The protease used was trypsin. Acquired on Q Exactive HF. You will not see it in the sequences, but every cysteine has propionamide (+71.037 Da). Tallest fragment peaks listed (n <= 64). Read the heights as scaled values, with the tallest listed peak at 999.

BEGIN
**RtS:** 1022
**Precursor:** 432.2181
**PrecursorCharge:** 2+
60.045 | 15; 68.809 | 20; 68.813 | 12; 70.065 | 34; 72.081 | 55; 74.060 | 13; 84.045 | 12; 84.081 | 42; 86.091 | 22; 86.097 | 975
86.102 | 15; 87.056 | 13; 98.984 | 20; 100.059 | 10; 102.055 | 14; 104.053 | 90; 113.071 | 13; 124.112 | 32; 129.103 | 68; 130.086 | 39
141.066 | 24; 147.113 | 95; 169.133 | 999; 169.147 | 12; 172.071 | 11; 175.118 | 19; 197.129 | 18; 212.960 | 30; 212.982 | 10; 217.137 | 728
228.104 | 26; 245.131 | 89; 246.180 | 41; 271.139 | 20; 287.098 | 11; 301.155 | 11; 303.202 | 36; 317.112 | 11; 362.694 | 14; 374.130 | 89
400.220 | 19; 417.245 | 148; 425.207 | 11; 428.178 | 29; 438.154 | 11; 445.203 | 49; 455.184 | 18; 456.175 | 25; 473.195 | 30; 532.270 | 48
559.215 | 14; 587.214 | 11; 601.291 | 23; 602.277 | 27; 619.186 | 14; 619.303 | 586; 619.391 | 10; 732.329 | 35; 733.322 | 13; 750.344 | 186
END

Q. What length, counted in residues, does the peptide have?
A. A total of 8 residues.

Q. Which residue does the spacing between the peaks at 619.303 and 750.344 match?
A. That is a gap of 131.041, so it matches methionine (M) (residue mass 131.040).

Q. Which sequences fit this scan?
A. LMSDNGVK 99%

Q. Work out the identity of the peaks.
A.
* 60.045 = Imm-S
* 72.081 = Imm-V
* 84.081 = Imm-K-NH3
* 86.097 = Imm-L/I
* 87.056 = Imm-N
* 104.053 = Imm-M
* 129.103 = y1-H2O
* 130.086 = y1-NH3
* 147.113 = y1
* 172.071 = int(NG)
* 217.137 = a2
* 245.131 = b2
* 246.180 = y2
* 271.139 = int(NGV)
* 287.098 = int(DNG)
* 303.202 = y3
* 374.130 = int(SDNG)
* 400.220 = y4-NH3
* 417.245 = y4
* 532.270 = y5
* 601.291 = y6-H2O
* 602.277 = y6-NH3
* 619.303 = y6
* 732.329 = y7-H2O
* 733.322 = y7-NH3
* 750.344 = y7

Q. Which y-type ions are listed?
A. y1, y2, y3, y4, y5, y6 and y7.

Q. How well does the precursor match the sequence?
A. The mass error is -0.2 ppm, as the calculated m/z is 432.2182.